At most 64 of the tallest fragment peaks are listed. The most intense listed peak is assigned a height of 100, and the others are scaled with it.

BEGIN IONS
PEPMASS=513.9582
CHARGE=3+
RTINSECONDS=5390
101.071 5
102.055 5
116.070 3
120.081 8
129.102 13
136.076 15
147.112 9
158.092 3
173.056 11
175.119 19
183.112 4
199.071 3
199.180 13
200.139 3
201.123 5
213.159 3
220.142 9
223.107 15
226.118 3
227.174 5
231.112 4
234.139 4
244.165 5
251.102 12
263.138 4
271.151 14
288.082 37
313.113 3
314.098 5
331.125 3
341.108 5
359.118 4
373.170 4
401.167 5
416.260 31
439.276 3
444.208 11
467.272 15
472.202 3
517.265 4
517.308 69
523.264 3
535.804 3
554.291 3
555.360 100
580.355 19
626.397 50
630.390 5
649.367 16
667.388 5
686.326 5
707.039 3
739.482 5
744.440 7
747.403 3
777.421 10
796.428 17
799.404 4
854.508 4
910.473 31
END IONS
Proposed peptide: RNPVLSENITGLAR, very high
Modified residues: none; Error: -0.1 ppm; Bonds covered: 9 of 13; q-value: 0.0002
Peaks accounted for:
- imm. E, 102.055
- y1-NH3, 158.092
- y1, 175.119
- b4^2, 234.139
- b2, 271.151
- int. SEN-H2O, 313.113
- int. SEN, 331.125
- y4, 416.260
- a4, 439.276
- int. LSEN, 444.208
- b4, 467.272
- y5, 517.308
- b10-NH3^2, 554.291
- b5, 580.355
- y6, 630.390
- b6, 667.388
- y7, 744.440
- b7, 796.428
- b8, 910.473

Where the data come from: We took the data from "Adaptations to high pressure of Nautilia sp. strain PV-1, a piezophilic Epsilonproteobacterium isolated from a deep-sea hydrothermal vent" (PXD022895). The sample originates from Nautilia sp. PV-1. Recorded for this sample: strain: PV-1; material: cells; genome: NZ_CP026530. The protease used was trypsin. MS instrument: Q Exactive HF.